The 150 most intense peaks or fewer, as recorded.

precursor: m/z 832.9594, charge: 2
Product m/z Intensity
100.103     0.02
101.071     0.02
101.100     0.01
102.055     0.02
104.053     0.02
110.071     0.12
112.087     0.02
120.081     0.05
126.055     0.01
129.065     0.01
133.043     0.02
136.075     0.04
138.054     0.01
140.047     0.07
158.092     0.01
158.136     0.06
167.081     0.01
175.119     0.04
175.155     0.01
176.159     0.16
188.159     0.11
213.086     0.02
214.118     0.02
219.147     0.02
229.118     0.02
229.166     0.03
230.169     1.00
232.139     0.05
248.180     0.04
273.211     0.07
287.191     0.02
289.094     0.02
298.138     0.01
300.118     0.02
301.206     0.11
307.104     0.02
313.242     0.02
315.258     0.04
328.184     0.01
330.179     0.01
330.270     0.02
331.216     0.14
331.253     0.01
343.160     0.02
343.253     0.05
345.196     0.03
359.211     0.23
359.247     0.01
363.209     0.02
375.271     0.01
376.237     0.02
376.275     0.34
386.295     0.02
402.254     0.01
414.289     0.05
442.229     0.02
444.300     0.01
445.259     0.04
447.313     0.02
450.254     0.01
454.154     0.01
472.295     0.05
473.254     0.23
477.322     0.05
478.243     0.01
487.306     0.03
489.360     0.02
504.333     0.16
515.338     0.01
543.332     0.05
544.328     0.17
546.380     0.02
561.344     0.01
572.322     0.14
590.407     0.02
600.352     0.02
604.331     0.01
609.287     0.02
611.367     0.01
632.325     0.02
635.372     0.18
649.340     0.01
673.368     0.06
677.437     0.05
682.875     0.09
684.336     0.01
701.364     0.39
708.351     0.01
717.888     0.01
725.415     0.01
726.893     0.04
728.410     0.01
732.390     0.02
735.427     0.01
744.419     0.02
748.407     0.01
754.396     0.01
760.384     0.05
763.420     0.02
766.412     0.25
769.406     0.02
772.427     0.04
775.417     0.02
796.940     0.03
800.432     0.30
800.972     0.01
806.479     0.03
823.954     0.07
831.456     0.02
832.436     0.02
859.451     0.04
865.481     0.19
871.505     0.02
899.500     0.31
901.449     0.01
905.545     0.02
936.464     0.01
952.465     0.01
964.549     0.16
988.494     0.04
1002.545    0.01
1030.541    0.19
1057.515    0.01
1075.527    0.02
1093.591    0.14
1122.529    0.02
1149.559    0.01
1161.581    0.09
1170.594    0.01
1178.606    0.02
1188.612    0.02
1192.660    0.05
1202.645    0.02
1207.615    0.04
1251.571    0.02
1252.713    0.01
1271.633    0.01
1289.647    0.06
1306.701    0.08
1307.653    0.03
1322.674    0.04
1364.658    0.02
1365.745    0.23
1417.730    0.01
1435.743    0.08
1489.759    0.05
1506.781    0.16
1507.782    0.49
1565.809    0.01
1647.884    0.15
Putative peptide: (tmt)-ENVEVVMMQK(tmt)
Estimated confidence: high
Mods: a TMT 6/10/11-plex tag on the N-terminus and a TMT 6/10/11-plex tag on K10
Molecular formula: C66[13C]8H127N15[15N]2O21S2
Error: -0.0 ppm
Protein: Uncharacterized protein (NEMVEDRAFT_v1g203270, A7RWN6)
Location: 1379-1388
Taxon: Nematostella vectensis
Precursor neutral mass: 1663.904 Da
Order taken from the database: none
Explained peaks:
376.275	y1
504.333	y2
635.372	y3
766.412	y4
865.481	y5
964.549	y6
1093.591	y7
1192.660	y8
1306.701	y9
359.211	b1
473.254	b2
572.322	b3
701.364	b4
800.432	b5
899.500	b6
1030.541	b7
1161.581	b8
1289.647	b9
359.247	y1-NH3
487.306	y2-NH3
748.407	y4-H2O
684.336	b4-NH3
1271.633	b9-H2O
331.216	a1
445.259	a2
544.328	a3
673.368	a4
871.505	a6
1002.545	a7
823.954	prec-H2O++
214.118	internal NV
229.118	internal VE
328.184	internal VEV
343.160	internal NVE
442.229	internal NVEV
101.071	immonium Q
102.055	immonium E
104.053	immonium M
230.169	whole tag

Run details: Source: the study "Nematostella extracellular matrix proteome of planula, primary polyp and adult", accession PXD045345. Source organism: Nematostella vectensis. The sample: material: decellularized mesoglea (extracellular matrix). Proteins were cut into peptides with trypsin. The spectra were recorded on Q Exactive.